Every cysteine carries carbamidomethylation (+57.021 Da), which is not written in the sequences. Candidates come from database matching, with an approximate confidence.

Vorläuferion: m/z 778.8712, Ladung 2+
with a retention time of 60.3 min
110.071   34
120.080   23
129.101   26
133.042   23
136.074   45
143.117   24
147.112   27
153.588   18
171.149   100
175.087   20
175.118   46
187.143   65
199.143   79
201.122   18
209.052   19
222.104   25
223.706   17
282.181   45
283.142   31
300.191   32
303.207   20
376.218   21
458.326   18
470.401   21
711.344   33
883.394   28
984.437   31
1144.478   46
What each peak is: 120.080 F immonium | 129.101 y1-H2O | 133.042 C(cam) immonium | 147.112 y1 | 171.149 a2 | 199.143 b2 | 201.122 y2-NH3 | 282.181 b3-H2O | 300.191 b3 | 376.218 y4 | 711.344 y7 | 883.394 y9 | 984.437 y10 | 1144.478 y11
Peptide call: VVTLCTGDMGFSAAK
Confidence in the match: 99%
Mods: only the fixed ones
Molecular formula: C66H109N17O22S2
Monoisotopic mass: 1555.7375 Da
Error: -6.2 ppm
Explained intensity: 57%
Bonds covered: 8 of 14
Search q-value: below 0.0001
Protein's organism: Nitrospira moscoviensis
Residues whose order the peaks leave open: G7-D8, M9-F11, S12-A14

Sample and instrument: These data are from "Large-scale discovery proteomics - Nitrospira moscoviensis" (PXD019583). The biological source of the sample is Nitrospira moscoviensis. Sample details: run type: fraction series; strain: M-1; genome: NZ_CP011801.1; material: cells; medium: NOB mineral salts medium with nitrite; setting: membrane bioreactor, steady state; extract: soluble protein fraction, high pH reversed-phase fractionated; fraction: high pH fraction 8. The protein sample was treated with trypsin for digestion. MS/MS acquired on Q Exactive.